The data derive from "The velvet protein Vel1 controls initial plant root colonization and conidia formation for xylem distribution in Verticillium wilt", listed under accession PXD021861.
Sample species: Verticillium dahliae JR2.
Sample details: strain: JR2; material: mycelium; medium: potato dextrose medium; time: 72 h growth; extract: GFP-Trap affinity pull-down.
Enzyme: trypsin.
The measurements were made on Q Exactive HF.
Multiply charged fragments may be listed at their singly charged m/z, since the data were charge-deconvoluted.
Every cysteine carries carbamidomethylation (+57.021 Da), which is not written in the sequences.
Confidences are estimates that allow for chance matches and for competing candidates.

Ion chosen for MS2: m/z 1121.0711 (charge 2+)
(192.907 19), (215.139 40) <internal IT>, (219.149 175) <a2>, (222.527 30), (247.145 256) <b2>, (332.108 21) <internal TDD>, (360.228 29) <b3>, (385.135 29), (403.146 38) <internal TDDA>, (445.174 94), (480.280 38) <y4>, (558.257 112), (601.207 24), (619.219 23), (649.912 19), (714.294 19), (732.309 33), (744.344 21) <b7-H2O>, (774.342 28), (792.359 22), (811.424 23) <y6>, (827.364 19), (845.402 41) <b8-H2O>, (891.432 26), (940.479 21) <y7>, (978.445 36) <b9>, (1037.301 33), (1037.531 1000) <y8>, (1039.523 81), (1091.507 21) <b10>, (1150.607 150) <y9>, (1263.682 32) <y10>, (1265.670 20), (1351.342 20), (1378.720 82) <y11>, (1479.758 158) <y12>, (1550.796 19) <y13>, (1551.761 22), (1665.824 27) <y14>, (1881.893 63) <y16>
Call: VFITDDATDLIPEW[+31.9898]LSFVK
Match probability: 85%
Close rivals: none in contention
Modifications: dioxidation on W14
Chemical formula: C105H157N21O33
Intensity explained: 77%
Bonds covered: 12 of 18
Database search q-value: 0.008
Neutral mass: 2240.128 Da
Order not fixed by the main ion series: V1-F2, T4-D5, W14-L15, S16-K19